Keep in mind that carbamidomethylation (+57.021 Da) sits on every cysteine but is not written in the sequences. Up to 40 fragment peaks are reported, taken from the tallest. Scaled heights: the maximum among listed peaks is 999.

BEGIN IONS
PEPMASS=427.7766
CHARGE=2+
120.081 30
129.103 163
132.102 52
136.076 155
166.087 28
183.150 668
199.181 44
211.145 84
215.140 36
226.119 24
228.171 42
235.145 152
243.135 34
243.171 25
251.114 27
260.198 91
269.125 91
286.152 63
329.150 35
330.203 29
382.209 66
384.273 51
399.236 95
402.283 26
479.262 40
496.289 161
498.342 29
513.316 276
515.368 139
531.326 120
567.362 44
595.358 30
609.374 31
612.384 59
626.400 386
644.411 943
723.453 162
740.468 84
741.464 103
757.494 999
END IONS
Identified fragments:
132.102  y1
260.198  y2
515.368  y4
644.411  y5
757.494  y6
211.145  b2
496.289  b4
595.358  b5
723.453  b6
243.171  y2-NH3
498.342  y4-NH3
626.400  y5-H2O
740.468  y6-NH3
479.262  b4-NH3
183.150  a2
567.362  a5
215.140  int(IE-CO)
228.171  int(VK)
243.135  int(IE)
286.152  int(ER)
384.273  int(RVK)
399.236  int(IER)
513.316  int(ERVK)
Proposed sequence: PIERVKL (prob. 0.80); else PIERVKI (prob. 0.20)
Leucine and isoleucine cannot be told apart here.
Observed mass: 853.539 Da

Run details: Derived from Caenorhabditis elegans. The sample: strain: syp-4::ha(ie29); gfp::cosa-1(meIs8); genotype: HA-tagged SYP-4, GFP-tagged COSA-1; material: meiotic nuclei from germline; time: young adult (48 hours after L1); medium: peptone-enriched nematode growth medium with E. coli OP50; treatment: bait: anti-HA antibody (SYP-4::HA); extract: anti-HA immunoprecipitation, in-gel digestion. Digestion: chymotrypsin.